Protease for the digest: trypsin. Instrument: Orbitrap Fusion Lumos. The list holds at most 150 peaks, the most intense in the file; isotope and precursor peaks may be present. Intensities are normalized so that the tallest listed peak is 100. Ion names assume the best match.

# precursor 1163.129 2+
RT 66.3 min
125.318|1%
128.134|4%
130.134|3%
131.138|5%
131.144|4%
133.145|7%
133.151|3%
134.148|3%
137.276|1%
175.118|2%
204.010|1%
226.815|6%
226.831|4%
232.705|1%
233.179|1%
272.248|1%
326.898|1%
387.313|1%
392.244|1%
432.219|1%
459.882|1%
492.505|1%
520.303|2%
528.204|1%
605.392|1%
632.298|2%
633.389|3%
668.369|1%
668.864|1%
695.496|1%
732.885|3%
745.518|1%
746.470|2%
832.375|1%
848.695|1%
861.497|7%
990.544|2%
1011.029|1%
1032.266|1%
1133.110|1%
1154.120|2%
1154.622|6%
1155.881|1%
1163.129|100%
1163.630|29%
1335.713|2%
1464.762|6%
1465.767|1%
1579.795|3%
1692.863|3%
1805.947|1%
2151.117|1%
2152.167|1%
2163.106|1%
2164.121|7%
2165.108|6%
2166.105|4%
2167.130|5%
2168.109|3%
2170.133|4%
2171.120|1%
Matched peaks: 175.118 (y1), 432.219 (y3), 632.298 (y5), 832.375 (y7), 1335.713 (y9), 668.369 (y9++), 1464.762 (y10), 732.885 (y10++), 1579.795 (y11), 1692.863 (y12), 1805.947 (y13), 392.244 (b1), 520.303 (b2), 633.389 (b3), 746.470 (b4), 861.497 (b5), 990.544 (b6), 2151.117 (b14), 605.392 (a3), 1154.120 (p-H2O++), 1154.622 (p-NH3++), 1163.129 (p++), 128.134 (reporter), 130.134 (reporter), 131.138 (reporter), 131.144 (reporter), 133.145 (reporter), 133.151 (reporter), 134.148 (reporter), 668.864 (y9++ iso1), 1163.630 (p++ iso1), 1465.767 (y10 iso1)
Top hit: [TMTpro]-SQILDEAK[TMTpro]AEAEQER (very strong, 99%)
PTMs: a TMTpro tag on the N-terminus and a TMTpro tag on K8; Molecular formula: C86[13C]14H167N23[15N]4O35; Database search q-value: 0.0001; Precursor neutral mass: 2324.243 Da; Residues whose order the peaks leave open: A7-K8, A9-E10, A11-E12, Q13-E14